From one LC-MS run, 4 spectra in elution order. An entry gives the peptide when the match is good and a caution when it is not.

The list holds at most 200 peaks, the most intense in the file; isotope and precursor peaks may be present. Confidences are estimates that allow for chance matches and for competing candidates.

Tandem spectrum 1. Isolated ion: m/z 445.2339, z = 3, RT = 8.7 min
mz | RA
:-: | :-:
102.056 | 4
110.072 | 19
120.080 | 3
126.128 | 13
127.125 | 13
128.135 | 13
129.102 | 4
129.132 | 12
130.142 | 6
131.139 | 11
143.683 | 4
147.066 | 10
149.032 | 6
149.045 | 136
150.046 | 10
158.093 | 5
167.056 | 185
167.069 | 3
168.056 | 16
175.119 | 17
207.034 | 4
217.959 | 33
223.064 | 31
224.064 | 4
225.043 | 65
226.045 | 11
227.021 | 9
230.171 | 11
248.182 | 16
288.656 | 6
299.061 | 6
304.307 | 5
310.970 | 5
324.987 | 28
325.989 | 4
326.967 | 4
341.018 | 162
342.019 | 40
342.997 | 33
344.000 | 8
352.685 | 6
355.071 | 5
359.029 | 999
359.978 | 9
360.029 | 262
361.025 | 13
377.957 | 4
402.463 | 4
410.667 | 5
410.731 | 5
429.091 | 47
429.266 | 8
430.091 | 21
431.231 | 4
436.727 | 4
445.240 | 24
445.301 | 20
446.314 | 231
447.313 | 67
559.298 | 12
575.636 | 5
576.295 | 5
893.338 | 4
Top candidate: (tmt)-AAGM(ox)AGAGAGAGAR
Confidence in the match: tentative
Fragment matches: y1 175.119, y5 431.231, y7 559.298, b3 429.266, b4 576.295, y1-NH3 158.093, whole tag 230.171, tag reporter 126.128, tag reporter 127.125, tag reporter 128.135, tag reporter 129.132, tag reporter 130.142, tag reporter 131.139

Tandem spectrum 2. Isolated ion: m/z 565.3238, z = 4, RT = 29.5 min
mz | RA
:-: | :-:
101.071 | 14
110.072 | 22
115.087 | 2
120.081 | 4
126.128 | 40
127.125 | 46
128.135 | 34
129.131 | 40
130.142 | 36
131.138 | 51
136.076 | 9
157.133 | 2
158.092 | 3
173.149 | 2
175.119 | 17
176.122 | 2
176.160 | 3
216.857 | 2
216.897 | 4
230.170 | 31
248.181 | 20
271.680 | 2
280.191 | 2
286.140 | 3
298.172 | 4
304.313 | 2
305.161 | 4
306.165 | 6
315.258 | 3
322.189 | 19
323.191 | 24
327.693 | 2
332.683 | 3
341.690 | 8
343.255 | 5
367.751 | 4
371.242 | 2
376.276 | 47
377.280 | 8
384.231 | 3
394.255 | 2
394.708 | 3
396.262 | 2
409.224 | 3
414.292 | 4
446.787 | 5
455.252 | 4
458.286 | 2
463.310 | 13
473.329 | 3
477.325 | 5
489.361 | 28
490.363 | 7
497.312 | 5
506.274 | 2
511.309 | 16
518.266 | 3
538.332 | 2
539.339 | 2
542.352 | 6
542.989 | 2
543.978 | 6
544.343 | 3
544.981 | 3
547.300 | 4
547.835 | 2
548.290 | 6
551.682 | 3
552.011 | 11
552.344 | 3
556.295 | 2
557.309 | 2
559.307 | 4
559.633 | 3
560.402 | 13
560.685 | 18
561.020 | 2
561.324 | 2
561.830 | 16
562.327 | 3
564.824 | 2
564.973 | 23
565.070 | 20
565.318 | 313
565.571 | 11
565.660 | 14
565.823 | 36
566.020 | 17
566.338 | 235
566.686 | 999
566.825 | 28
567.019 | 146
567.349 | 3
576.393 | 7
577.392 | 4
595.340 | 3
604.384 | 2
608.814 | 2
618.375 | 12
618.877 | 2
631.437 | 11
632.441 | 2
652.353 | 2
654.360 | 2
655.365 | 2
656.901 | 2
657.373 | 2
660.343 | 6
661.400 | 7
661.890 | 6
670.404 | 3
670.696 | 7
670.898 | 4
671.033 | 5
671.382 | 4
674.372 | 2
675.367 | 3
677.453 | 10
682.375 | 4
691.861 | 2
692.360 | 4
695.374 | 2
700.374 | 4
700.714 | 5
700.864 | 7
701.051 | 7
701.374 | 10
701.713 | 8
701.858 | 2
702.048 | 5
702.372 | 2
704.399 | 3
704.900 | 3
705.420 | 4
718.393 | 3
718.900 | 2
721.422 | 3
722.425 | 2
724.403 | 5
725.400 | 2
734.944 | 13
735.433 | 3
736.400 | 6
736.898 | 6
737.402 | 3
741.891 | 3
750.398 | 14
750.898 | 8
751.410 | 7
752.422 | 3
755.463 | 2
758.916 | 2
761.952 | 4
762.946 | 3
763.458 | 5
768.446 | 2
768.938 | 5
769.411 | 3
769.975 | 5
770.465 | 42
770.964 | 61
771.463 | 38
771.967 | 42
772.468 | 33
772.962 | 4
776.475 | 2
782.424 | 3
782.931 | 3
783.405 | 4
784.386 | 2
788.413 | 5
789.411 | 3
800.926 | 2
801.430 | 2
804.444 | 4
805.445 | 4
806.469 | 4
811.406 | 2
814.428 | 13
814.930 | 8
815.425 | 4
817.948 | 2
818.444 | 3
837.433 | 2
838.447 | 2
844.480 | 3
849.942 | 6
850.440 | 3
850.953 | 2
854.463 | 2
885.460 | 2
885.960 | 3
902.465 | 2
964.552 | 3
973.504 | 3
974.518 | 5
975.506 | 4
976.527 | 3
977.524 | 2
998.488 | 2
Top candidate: (tmt)-LAQQM(ox)ENRPSVQAALK(tmt)
Confidence in the match: confident
Mods: a TMT 6/10/11-plex tag on the N-terminus, oxidation on M5 and a TMT 6/10/11-plex tag on K16
Theoretical neutral mass: 2257.2618 Da
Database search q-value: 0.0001
Fragment matches: y1 376.276, y2 489.361, y3 560.402, y4 631.437, y10²⁺ 656.901, y11²⁺ 721.422, b1 343.255, b2 414.292, b3 542.352, b4 670.404, b8²⁺ 608.814, b10²⁺ 700.864, b11²⁺ 750.398, b12²⁺ 814.428, b13²⁺ 849.942, b14²⁺ 885.460, b10-H2O²⁺ 691.861, b11-NH3²⁺ 741.891, a1 315.258, imm Q 101.071, whole tag 230.170, tag reporter 126.128, tag reporter 127.125, tag reporter 128.135, tag reporter 129.131, tag reporter 130.142, tag reporter 131.138, y1 isotope 377.280, y2 isotope 490.363, y4 isotope 632.441, b11²⁺ isotope 750.898, b12²⁺ isotope 814.930, b12²⁺ 2nd isotope 815.425, b13²⁺ isotope 850.440, b14²⁺ isotope 885.960

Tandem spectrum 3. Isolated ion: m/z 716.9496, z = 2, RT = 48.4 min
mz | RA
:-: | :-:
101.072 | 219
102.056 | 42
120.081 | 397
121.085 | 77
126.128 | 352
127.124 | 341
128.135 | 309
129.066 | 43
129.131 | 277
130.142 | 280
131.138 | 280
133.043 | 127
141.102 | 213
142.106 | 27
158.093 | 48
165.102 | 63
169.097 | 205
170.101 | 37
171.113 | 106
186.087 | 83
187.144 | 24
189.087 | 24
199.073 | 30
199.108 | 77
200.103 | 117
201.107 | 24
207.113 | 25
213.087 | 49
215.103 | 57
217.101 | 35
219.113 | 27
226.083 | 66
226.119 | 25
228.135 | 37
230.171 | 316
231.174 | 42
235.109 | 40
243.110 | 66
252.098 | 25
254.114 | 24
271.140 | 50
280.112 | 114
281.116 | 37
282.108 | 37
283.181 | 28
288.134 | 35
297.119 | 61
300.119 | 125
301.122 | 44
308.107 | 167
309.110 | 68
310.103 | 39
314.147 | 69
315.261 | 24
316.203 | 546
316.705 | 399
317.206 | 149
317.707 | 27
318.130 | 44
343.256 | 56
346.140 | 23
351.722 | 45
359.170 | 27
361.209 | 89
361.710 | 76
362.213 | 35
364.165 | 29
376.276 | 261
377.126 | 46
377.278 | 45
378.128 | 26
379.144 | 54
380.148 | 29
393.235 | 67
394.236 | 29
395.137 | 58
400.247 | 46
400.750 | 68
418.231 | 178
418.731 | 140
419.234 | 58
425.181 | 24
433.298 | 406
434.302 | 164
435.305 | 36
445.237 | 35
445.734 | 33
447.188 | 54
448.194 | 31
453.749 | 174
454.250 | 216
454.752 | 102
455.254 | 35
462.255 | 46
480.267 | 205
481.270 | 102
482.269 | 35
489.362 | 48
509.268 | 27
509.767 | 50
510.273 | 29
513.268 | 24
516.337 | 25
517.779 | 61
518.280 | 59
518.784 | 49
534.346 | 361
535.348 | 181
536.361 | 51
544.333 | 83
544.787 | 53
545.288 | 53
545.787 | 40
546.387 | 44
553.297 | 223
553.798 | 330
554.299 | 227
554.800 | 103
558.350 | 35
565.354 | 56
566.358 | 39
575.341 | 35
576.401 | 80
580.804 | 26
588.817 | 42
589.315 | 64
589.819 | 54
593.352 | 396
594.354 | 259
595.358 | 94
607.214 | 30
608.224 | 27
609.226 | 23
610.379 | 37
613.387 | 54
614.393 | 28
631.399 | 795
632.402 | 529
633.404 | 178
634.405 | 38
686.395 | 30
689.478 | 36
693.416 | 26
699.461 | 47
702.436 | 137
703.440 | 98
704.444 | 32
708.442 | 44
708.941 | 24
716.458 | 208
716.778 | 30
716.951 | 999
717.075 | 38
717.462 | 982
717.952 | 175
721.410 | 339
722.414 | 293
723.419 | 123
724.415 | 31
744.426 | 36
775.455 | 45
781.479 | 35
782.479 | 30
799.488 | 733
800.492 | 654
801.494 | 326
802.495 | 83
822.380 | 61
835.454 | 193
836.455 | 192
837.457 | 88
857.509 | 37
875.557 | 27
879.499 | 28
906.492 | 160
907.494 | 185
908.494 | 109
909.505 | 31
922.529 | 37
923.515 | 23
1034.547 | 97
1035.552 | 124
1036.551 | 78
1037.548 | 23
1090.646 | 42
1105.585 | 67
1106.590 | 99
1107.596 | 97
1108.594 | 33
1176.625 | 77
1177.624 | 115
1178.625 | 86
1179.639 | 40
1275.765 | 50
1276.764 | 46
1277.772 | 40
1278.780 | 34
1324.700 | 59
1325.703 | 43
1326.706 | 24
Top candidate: (tmt)-LNTWISLK(tmt)
Confidence in the match: fairly confident
Mods: a TMT 6/10/11-plex tag on the N-terminus and a TMT 6/10/11-plex tag on K8
Theoretical neutral mass: 1431.8855 Da
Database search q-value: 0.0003
Fragment matches: y1 376.276, y2 489.362, y3 576.401, y4 689.478, y5 875.557, y7 1090.646, b1 343.256, b3 558.350, b4 744.426, b5 857.509, a1 315.261, p-NH3²⁺ 708.442, p²⁺ 716.951, whole tag 230.171, tag reporter 126.128, tag reporter 127.124, tag reporter 128.135, tag reporter 129.131, tag reporter 130.142, tag reporter 131.138, whole tag isotope 231.174, y1 isotope 377.278, p-NH3²⁺ isotope 708.941
Probably mixed in: (tmt)-YSIQNAQAAFC(cam)FSETIPAPTGK(tmt) [z=4] - y2 433.298, b2 480.267, y3 534.346, b3 593.352, y4 631.399, y5 702.436, b4 721.410, y6 799.488, b5 835.454, b6 906.492, b7 1034.547, b8 1105.585, b9 1176.625

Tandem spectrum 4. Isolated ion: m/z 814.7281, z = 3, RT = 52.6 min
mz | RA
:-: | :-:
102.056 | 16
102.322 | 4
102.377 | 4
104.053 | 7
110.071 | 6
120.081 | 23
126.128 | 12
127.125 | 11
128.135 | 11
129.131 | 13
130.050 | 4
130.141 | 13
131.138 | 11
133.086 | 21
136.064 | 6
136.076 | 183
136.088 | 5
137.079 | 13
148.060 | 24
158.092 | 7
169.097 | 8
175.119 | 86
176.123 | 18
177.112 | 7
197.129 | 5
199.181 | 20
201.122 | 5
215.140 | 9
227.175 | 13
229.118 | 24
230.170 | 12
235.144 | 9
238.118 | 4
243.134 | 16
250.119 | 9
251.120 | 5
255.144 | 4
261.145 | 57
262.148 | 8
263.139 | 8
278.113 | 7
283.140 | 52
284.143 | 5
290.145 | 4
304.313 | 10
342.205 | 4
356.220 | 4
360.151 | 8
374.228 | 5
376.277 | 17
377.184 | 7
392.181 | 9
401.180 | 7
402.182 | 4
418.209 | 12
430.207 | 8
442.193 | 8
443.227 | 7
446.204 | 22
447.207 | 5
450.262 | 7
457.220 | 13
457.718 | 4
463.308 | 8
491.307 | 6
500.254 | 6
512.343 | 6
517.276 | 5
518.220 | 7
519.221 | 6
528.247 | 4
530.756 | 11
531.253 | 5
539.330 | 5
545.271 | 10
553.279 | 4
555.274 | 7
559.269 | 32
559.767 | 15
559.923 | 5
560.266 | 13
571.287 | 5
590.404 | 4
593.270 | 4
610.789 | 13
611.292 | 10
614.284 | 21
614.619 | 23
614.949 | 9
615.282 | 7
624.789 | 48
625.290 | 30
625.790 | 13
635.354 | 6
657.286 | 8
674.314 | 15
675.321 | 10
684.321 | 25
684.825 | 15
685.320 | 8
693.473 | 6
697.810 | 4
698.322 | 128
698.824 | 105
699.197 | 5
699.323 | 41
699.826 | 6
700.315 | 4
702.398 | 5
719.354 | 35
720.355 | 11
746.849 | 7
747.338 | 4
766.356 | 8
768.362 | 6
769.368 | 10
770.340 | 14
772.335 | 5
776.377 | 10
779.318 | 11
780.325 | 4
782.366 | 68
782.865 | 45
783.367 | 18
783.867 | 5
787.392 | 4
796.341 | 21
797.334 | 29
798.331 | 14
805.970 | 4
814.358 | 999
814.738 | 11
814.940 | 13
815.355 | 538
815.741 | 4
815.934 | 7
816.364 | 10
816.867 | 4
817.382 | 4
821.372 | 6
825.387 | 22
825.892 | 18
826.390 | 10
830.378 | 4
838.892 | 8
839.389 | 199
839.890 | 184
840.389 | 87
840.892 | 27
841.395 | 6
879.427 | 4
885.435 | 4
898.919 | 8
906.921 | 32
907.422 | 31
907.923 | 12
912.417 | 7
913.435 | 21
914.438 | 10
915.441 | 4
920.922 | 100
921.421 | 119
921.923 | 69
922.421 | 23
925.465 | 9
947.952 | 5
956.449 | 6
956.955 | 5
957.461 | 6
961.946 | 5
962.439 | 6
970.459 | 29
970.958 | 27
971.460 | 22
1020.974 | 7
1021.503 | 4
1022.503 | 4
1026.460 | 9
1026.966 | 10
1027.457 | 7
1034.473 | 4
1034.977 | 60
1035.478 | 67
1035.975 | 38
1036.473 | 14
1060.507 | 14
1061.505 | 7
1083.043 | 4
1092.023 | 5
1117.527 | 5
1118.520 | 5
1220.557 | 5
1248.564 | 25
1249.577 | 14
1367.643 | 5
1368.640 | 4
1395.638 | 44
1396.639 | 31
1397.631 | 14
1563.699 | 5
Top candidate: (tmt)-GYGPDGHFGMFPANYVELIE
Confidence in the match: confident
Mods: a TMT 6/10/11-plex tag on the N-terminus
Theoretical neutral mass: 2441.1565 Da
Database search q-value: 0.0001
Organism: Rattus norvegicus
Fragment matches: y1 148.060, y2 261.145, y3 374.228, b5 719.354, b6 776.377, b7 913.435, b7²⁺ 457.220, b8 1060.507, b8²⁺ 530.756, b9 1117.527, b9²⁺ 559.269, b10 1248.564, b10²⁺ 624.789, b11 1395.638, b11²⁺ 698.322, b12²⁺ 746.849, b13²⁺ 782.366, b14²⁺ 839.389, b15²⁺ 920.922, b16²⁺ 970.459, b17²⁺ 1034.977, y1-H2O 130.050, y2-H2O 243.134, y3-H2O 356.220, y14-NH3²⁺ 825.387, b14-H2O²⁺ 830.378, b15-NH3²⁺ 912.417, b16-NH3²⁺ 961.946, b17-NH3²⁺ 1026.460, a11 1367.643, internal PA 169.097, internal LI-CO 199.181, internal VE-CO 201.122, internal LI 227.175, internal VE 229.118, internal YV-CO 235.144, internal NY-CO 250.119, internal YV 263.139, internal NY 278.113, internal PAN 283.140, internal VEL 342.205, internal NYV 377.184, internal YVE 392.181, internal FPAN 430.207, internal PANY 446.204, internal MFPA 447.207, internal PANYV 545.271, internal PANYVE 674.314, imm E 102.056, imm M 104.053, imm H 110.071, imm F 120.081, imm Y 136.076, whole tag 230.170, tag reporter 126.128, tag reporter 127.125, tag reporter 128.135, tag reporter 129.131, tag reporter 130.141, tag reporter 131.138, imm Y isotope 137.079, y2 isotope 262.148, internal PAN isotope 284.143, b7²⁺ isotope 457.718, b8²⁺ isotope 531.253, b9²⁺ isotope 559.767, b9²⁺ 2nd isotope 560.266, b10²⁺ isotope 625.290, b10²⁺ 2nd isotope 625.790, internal PANYVE isotope 675.321, b11²⁺ isotope 698.824, b11²⁺ 2nd isotope 699.323, b11²⁺ 3rd isotope 699.826, b5 isotope 720.355, b13²⁺ isotope 782.865, b13²⁺ 2nd isotope 783.367, b13²⁺ 3rd isotope 783.867, y14-NH3²⁺ isotope 825.892, y14-NH3²⁺ 2nd isotope 826.390, b14²⁺ isotope 839.890, b14²⁺ 2nd isotope 840.389, b14²⁺ 3rd isotope 840.892, b7 isotope 914.438, b7 2nd isotope 915.441, b15²⁺ isotope 921.421, b15²⁺ 2nd isotope 921.923, b15²⁺ 3rd isotope 922.421, b16²⁺ isotope 970.958, b16²⁺ 2nd isotope 971.460, b17-NH3²⁺ isotope 1026.966, b17²⁺ isotope 1035.478, b17²⁺ 2nd isotope 1035.975, b17²⁺ 3rd isotope 1036.473, b8 isotope 1061.505, b10 isotope 1249.577, a11 isotope 1368.640, b11 isotope 1396.639, b11 2nd isotope 1397.631

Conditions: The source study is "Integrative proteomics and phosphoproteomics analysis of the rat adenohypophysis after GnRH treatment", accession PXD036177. Origin (species): Rattus norvegicus. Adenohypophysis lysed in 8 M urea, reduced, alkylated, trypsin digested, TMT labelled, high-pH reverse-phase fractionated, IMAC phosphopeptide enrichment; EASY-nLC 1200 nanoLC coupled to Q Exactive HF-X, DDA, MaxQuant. Enzymatic digestion was performed using trypsin. Fragmentation mode: HCD.